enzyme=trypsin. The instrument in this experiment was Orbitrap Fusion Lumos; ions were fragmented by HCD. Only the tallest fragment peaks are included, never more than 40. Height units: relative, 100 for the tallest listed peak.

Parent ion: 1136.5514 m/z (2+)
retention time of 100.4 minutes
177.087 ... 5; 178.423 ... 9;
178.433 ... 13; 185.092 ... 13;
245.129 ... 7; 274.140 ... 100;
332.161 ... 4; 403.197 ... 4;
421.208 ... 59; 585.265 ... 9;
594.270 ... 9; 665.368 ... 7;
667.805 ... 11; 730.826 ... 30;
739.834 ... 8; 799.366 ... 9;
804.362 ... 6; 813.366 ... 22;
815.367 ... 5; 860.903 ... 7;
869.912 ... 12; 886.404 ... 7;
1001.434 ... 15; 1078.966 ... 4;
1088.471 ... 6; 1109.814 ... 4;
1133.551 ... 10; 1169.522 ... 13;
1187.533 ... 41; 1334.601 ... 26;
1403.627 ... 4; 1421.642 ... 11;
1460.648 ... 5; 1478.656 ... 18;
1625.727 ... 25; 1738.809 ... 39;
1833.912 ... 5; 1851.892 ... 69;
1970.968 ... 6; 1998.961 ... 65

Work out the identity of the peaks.
177.09 [y2+], 274.14 [y3+], 421.21 [y4+], 815.37 [b7+], 886.40 [b8+], 1001.43 [b9+], 1088.47 [b10+], 1187.53 [b11+], 594.27 [b11++], 1334.60 [b12+], 667.81 [b12++], 1421.64 [b13+], 1478.66 [b14+], 739.83 [b14++], 1625.73 [b15+], 813.37 [b15++], 1738.81 [b16+], 869.91 [b16++], 1851.89 [b17+], 1998.96 [b18+], 403.20 [y4-H2O+], 1169.52 [b11-H2O+], 585.27 [b11-H2O++], 1403.63 [b13-H2O+], 1460.65 [b14-H2O+], 730.83 [b14-H2O++], 804.36 [b15-H2O++], 860.90 [b16-H2O++], 1970.97 [a18+], 185.09 [int. PS], 245.13 [int. FP], 332.16 [int. FPS]

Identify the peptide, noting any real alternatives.
HIYQGSEADSVFSGFLIFPSA - 99%

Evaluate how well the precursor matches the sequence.
Calculation gives m/z 1136.5497, hence an error of +1.5 ppm.

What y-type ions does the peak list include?
y2, y3 and y4.

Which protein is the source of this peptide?
Complement C1q subcomponent subunit A (C1QA, P02745), residues 225 to 245.

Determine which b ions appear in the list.
b7, b8, b9, b10, b11, b12, b13, b14, b15, b16, b17 and b18.